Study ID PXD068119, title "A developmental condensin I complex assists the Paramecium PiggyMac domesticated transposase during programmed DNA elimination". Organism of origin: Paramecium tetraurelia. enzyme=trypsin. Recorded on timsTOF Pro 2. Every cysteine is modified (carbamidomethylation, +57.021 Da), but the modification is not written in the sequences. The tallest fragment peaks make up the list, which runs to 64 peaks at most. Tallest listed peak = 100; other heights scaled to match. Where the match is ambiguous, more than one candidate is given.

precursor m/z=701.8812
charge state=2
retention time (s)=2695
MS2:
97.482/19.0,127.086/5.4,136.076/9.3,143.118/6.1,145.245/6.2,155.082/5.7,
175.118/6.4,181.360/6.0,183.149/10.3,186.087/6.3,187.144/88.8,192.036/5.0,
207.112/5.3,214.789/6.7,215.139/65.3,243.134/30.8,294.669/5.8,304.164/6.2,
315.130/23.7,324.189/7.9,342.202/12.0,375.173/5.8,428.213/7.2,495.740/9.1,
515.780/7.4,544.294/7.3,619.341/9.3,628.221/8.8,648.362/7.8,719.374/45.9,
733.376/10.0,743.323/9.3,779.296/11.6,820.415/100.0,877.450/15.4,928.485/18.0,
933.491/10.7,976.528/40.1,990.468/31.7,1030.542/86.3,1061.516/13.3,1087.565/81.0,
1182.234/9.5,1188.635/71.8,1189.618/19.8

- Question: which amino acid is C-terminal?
  The residue is arginine (R).

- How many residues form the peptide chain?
  13 residues in total.

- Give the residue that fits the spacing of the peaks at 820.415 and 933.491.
  A residue mass of 113.084, that of leucine or isoleucine (L/I), matches the observed gap of 113.076.

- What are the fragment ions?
  820.415: y7 | 187.144: a2 | 1030.542: y9 | 1087.565: y10 | 1188.635: y11 | 215.139: b2 | 243.134: int(EL) | 933.491: y8 | 733.376: y6 | 619.341: y5 | 515.780: y9²⁺ | 544.294: y10²⁺ | 175.118: y1 | 155.082: int(GP) | 127.086: int(GP-CO)

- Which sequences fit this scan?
  TLTGPISNTELTR [99%]

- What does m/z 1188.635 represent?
  That peak, m/z 1188.635, is y11: the last 11 residues (TGPISNTELTR), charge 1+.